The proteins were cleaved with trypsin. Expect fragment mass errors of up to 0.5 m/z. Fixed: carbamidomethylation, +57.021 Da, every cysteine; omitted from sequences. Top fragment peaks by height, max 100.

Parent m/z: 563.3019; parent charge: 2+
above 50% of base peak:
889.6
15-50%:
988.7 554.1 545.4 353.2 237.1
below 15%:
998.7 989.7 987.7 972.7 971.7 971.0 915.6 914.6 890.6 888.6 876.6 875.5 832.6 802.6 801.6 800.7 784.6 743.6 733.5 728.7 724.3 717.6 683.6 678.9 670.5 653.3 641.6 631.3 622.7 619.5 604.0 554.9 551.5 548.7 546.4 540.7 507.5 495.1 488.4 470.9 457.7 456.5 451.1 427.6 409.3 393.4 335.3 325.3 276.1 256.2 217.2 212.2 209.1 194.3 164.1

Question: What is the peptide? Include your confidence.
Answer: HVGVNYMLGK(+8)
Match probability: 99%

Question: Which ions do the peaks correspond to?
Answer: 212.2 y2 +GK(+8), 325.3 y3 +L, 733.5 y6 +NYM, 832.6 y7 +V, 889.6 y8 +G, 988.7 y9 +V, 495.1 y9²⁺, 237.1 b2 +HV, 393.4 b4 +GV, 507.5 b5 +N, 670.5 b6 +Y, 801.6 b7 +M, 914.6 b8 +L, 276.1 b3-H2O, 209.1 a2, 554.1 p-H2O²⁺, 802.6 b7 isotope, 890.6 y8 isotope, 915.6 b8 isotope, 989.7 y9 isotope

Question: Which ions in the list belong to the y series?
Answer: y2, y3, y6, y7, y8 and y9.